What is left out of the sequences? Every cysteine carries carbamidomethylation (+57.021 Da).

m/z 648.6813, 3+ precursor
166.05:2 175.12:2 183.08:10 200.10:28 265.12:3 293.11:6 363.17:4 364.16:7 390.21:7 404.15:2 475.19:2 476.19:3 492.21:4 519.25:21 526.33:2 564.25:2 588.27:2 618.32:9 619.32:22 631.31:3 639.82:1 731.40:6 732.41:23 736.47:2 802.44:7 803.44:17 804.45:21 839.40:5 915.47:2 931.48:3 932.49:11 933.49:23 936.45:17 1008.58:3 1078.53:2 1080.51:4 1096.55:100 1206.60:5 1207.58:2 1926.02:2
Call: KVQVAPLQGSPPLSHDDR
Probability: 0.90
Mods: none; Elemental formula: C84H138N26O27; Calculated mass: 1943.0225 Da; Error: -0.2 ppm; Source protein: Tight junction protein 2 (Tjp2, Q9Z0U1); Taxon: Mus musculus; Precursor neutral mass: 1943.022 Da; Residues the ladder does not order: K1-A5, P6-L7, G9-S10, P12-D17
What each peak is: y1 at 175.12 | y6-NH3²⁺ at 363.17 | b5 at 526.33 | b7 at 736.47 | y7 at 839.40 | y8 at 936.45 | b10 at 1008.58 | y10 at 1080.51

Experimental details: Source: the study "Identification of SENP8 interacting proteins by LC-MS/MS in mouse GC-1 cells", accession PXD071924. The sample was prepared from Mus musculus. Experimental condition: strain: GC-1 spermatogonial cell line; material: cell lysate; extract: anti-Flag immunoprecipitation, in-gel digest. Enzyme used for proteolysis: trypsin. These spectra were measured on Orbitrap Fusion Lumos. Peaks come from MaxQuant's processed lists, in which most multiply charged fragments are given as 1+.